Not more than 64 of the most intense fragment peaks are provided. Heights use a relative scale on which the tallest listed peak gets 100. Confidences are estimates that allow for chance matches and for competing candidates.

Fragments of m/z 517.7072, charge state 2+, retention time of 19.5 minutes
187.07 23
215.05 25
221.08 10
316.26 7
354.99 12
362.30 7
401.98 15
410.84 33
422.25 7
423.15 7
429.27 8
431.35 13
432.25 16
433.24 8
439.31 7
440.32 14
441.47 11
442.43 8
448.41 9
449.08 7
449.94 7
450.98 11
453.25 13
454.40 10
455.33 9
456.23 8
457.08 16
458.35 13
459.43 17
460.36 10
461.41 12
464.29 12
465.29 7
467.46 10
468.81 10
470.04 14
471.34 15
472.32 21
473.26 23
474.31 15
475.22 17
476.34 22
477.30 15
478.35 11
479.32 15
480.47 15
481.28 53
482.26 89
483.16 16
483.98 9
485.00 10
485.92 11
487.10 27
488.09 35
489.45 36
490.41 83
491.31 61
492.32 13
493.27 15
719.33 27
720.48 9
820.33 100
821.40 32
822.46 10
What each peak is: a2+ 187.07 | b2+ 215.05 | b3+ 316.26 | y6++ 410.84 | y4+ 476.34 | y5+ 719.33 | y5+ isotope 720.48 | y6+ 820.33 | y6+ isotope 821.40
Top hit: DVTY[Phospho]EEAK
Est. probability: 90%
Lower-ranked matches: none found
PTMs: phosphorylation on Y4 | Elemental formula: C41H64N9O20P | Monoisotopic mass: 1033.4005 Da | Precursor error: -0.7 ppm | Bond coverage: 3 of 7 | Protein match: Ras-related protein Rab-14 (RAB14, P61106) | Protein positions: 133-140 | Species: Homo sapiens | Observed mass: 1033.400 Da

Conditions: This sample is of Homo sapiens origin. Sample details: strain: HEK293 SHP2 knockout; material: cells; genotype: SHP2 C459S/D425A substrate-trapping mutant; treatment: EGF; extract: global, PT66 phosphotyrosine antibody and PolyMAC enrichment. The digesting enzyme was trypsin. Data were collected with CID fragmentation on LTQ Orbitrap Velos. Fragment tolerance: 0.5 m/z.